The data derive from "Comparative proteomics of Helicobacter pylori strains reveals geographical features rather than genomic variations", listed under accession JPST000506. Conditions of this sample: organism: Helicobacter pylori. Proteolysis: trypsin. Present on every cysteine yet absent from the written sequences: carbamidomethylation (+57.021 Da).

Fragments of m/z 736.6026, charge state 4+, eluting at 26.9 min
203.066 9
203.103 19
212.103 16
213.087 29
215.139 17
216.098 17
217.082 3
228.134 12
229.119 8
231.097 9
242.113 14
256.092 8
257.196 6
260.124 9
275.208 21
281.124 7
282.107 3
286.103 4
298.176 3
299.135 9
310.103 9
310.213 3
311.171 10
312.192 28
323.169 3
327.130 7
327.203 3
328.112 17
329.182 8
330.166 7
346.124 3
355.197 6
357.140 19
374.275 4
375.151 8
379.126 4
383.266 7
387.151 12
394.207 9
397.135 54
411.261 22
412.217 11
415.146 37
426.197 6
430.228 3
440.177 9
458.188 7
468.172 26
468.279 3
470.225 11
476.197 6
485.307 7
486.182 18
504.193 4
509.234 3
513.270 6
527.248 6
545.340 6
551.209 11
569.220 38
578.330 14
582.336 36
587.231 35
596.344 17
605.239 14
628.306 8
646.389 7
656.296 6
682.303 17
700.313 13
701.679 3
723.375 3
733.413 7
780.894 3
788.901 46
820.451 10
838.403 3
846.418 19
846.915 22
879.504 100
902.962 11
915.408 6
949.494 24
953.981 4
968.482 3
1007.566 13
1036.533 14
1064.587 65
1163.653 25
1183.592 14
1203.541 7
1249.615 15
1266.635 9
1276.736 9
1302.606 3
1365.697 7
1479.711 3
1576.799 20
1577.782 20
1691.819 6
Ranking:
1. AETDSATINTTVDPNVMFSESSTGNVKK: probable, 90%
Mods: none; Calculated mass: 2942.3815 Da; Mass error: -0.1 ppm; Intensity explained: 11%; Bonds covered: 10 of 27; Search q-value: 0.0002; Residues the ladder does not order: A1-S5, A6-M17, G24-N25
Assignments:
| m/z | ion |
|---|---|
| 257.196 | y2-H2O |
| 275.208 | y2 |
| 374.275 | y3 |
| 476.197 | a5 |
| 486.182 | b5-H2O |
| 504.193 | b5 |
| 545.340 | y5 |
| 646.389 | y6 |
| 733.413 | y7 |
| 820.451 | y8 |
| 949.494 | y9 |
| 1036.533 | y10 |
| 1183.592 | y11 |